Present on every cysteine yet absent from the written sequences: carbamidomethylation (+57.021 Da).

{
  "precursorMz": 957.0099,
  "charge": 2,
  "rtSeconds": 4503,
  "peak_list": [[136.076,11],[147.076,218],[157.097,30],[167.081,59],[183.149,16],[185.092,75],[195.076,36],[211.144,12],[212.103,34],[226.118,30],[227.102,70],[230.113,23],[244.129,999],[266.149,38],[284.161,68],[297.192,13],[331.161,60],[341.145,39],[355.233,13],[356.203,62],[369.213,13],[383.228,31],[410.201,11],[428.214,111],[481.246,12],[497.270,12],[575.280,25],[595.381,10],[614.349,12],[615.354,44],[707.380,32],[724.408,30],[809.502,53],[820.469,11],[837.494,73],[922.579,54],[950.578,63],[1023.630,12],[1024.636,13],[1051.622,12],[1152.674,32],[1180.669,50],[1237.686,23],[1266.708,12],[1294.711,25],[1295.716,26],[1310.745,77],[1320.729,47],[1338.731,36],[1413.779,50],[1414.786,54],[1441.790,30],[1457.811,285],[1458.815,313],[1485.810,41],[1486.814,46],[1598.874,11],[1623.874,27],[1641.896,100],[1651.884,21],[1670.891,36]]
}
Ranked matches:
1. AQRPGTLIITEGTFPSPQ (99%)
Modifications: none
Formula: C85H137N23O27
Matched intensity: 80%
Protein match: NADPH dehydrogenase 2 (OYE2, Q03558)
Species: Saccharomyces cerevisiae
Specificity: one end was not made by the enzyme
Order not shown by the fragments: A1-R3, P4-L7
Assignments: y1 = 147.076, int(PS-CO) = 157.097, int(PS-H2O) = 167.081, int(PS) = 185.092, y2-H2O = 226.118, y2-NH3 = 227.102, y2 = 244.129, y3 = 331.161, b3 = 356.203, int(PGTL) = 369.213, y4-H2O = 410.201, y4 = 428.214, y5 = 575.280, int(PGTLII) = 595.381, b7-NH3 = 707.380, b7 = 724.408, a8 = 809.502, b8-NH3 = 820.469, b8 = 837.494, a9 = 922.579, b9 = 950.578, a10 = 1023.630, a10 isotope = 1024.636, b10 = 1051.622, a11 = 1152.674, b11 = 1180.669, b12 = 1237.686, a13 = 1310.745, b13-H2O = 1320.729, b13 = 1338.731, a14 = 1457.811, a14 isotope = 1458.815, b14 = 1485.810, b14 isotope = 1486.814, b16-H2O = 1651.884

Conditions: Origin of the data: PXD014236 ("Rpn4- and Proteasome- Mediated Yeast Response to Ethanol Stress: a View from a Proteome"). Material from Saccharomyces cerevisiae was analysed. Sample conditions: medium: YPD. The proteins underwent trypsin digestion. Mass spectrometer used: Q Exactive HF.